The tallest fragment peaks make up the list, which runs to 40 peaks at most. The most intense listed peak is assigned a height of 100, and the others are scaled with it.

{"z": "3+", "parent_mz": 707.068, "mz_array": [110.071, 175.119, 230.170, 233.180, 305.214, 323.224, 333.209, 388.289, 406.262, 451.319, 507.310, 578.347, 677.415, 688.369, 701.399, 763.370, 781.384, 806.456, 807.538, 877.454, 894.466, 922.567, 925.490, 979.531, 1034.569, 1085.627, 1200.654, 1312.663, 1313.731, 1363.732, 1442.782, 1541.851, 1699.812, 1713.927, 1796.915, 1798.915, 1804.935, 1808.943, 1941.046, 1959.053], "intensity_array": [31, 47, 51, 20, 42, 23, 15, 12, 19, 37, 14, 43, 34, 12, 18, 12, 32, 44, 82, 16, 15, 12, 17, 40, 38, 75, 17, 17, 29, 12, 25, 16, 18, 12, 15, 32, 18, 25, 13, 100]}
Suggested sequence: (+304.21)-TTAVEIDYDSLK(+304.21)R, almost certain, 99%
Formula: C81[13C]14H157N19[15N]4O30
Theoretical neutral mass: 2118.1818 Da
Matched intensity: 51%
Bonds covered: 10 of 12
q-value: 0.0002
From protein: FYN-binding protein 1 (Fyb1, O35601)
Protein positions: 552-564
Organism: Mus musculus
Neutral mass: 2118.182 Da
Residues whose order the peaks leave open: S10-K12
Assignments:
mz,ion
807.538,y4
1085.627,y6
175.119,y1
806.456,b5
578.347,b3
305.214,intact tag
1034.569,b7
677.415,b4
1313.731,y8
1442.782,y9
406.262,b1
701.399,precursor-NH3+++
1200.654,y7
1312.663,b9
1541.851,y10
507.310,b2
922.567,y5
1713.927,y12

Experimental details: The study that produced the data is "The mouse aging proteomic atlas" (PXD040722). Organism of origin: Mus musculus. Sample details: strain: C57BL/6J; genotype: wild type; mixed in run: ages 6, 15, 24 and 30 months. The sample was digested using trypsin. The instrument was Orbitrap Fusion Lumos.